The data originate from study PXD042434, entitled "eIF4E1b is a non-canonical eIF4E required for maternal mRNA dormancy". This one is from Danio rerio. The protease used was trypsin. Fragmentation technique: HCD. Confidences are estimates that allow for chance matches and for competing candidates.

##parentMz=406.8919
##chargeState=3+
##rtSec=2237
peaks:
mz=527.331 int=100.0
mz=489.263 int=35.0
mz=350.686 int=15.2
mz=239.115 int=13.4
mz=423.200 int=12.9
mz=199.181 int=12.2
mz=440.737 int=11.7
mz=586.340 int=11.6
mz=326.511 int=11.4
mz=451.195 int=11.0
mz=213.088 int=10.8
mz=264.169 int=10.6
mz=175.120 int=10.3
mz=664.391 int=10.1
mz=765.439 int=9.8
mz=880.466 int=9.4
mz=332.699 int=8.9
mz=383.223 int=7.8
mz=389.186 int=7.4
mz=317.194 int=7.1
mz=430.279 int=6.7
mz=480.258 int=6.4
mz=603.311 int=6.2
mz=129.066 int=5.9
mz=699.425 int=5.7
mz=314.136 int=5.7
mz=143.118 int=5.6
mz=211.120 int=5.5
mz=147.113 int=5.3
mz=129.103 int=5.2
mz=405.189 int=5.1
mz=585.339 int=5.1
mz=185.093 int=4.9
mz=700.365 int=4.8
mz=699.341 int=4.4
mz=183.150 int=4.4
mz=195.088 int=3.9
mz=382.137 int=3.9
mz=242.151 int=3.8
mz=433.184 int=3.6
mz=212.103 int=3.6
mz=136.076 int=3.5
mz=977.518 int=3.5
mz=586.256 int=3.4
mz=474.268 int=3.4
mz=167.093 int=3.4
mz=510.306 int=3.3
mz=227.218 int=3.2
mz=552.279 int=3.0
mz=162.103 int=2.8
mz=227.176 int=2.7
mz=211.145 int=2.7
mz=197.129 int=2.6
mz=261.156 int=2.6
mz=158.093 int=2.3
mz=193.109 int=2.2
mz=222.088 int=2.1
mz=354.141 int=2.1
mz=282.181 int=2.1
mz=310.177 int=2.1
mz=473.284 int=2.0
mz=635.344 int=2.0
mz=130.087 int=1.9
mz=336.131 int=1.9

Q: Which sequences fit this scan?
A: AGLPDTHPLAAR 99%

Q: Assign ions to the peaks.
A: y5+ (527.331), y9++ (489.263), int. TH (239.115), y8++ (440.737), y9+++ (326.511), int. PDTH (451.195), int. PD (213.088), y5++ (264.169), y1+ (175.120), y6+ (664.391), y7+ (765.439), y8+ (880.466), y6++ (332.699), y7++ (383.223), y3+ (317.194), y4+ (430.279), y9-H2O++ (480.258), b2+ (129.066), int. PDT (314.136), int. TH-CO (211.120), int. PD-CO (185.093), int. LP-CO (183.150), b3+ (242.151), y9+ (977.518), y5-NH3+ (510.306), int. LP (211.145), y1-NH3+ (158.093), int. DTH (354.141), int. PLA (282.181), int. DTH-H2O (336.131)